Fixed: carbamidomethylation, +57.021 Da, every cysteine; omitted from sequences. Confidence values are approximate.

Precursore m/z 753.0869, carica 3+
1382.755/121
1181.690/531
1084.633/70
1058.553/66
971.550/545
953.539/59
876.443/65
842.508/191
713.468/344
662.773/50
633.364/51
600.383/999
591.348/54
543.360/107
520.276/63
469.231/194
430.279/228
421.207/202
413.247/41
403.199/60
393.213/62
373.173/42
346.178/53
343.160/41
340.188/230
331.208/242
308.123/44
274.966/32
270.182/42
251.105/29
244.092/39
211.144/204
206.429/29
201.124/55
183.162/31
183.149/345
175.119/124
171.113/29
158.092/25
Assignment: VTYGIVAGDVTPIEEIGLVGVR
Estimated probability: 0.98
PTMs: none
Chemical formula: C102H169N25O32
Precursor error: +1.0 ppm
Intensity explained: 93%
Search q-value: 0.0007
Peptide ends: one end was not made by the enzyme
Assigned peaks:
y1-NH3	158.09
GI internal	171.11
y1	175.12
PI-CO internal	183.15
b2	201.12
PI internal	211.14
AGD internal	244.09
GIV internal	270.18
y3	331.21
PIE internal	340.19
VAGD internal	343.16
b3-H2O	346.18
GDVT internal	373.17
a4	393.21
b4-H2O	403.20
y4-NH3	413.25
b4	421.21
y4	430.28
PIEE internal	469.23
y5	543.36
y11++	591.35
y6	600.38
b6	633.36
y7	713.47
y8	842.51
b9	876.44
y9-H2O	953.54
y9	971.55
b11-H2O	1058.55
y10	1084.63
y11	1181.69

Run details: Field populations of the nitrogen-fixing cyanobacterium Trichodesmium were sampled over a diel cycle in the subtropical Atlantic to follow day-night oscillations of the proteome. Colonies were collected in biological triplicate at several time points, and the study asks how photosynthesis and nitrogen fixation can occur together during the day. Experimental condition: organism: Trichodesmium; material: colonies of mixed morphology; setting: open ocean surface, subtropical Atlantic; extract: SDS protein extract, tryptic digest. Digestion was done with trypsin. Measured on Q Exactive HF.